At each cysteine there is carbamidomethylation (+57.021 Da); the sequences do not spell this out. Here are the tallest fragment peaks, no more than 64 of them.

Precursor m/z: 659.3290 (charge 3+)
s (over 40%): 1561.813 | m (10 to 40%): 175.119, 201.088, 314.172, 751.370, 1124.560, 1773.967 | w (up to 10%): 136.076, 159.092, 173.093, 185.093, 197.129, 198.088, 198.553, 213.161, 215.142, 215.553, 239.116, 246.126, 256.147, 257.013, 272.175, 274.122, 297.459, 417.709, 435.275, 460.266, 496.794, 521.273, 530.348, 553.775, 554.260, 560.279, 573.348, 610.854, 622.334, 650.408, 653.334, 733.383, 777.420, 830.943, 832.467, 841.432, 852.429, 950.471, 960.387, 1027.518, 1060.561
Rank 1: HIGLSNETPWGTM(ox)TFLR
Certainty: 0.80
Lower-ranked matches: HLGLSNETPWGTM(ox)TFLR, probability 0.10
Leucine and isoleucine cannot be told apart here.
Annotated peaks (best match): y9 (1124.56); y1 (175.12); b7 (751.37); y9-CH4SO (1060.56); b6 (622.33); imm(W) (159.09); y8 (1027.52); y7 (841.43); b8 (852.43); precursor-H2O^3 (653.33); b8-H2O^2 (417.71); y9-H2O^2 (553.78); y3 (435.28)

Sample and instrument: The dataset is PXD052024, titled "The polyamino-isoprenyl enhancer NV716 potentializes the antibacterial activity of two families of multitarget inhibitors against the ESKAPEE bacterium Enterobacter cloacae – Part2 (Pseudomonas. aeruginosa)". The sample was obtained from Pseudomonas aeruginosa BWHPSA046. The sample: strain: PAO1; material: total cell lysate; extract: streptavidin enrichment of desthiobiotin-clicked proteins. The digest was prepared with trypsin. The mass spectrometer was Q Exactive Plus. Fragment peaks have been charge-reduced to 1+ wherever their charge could be determined.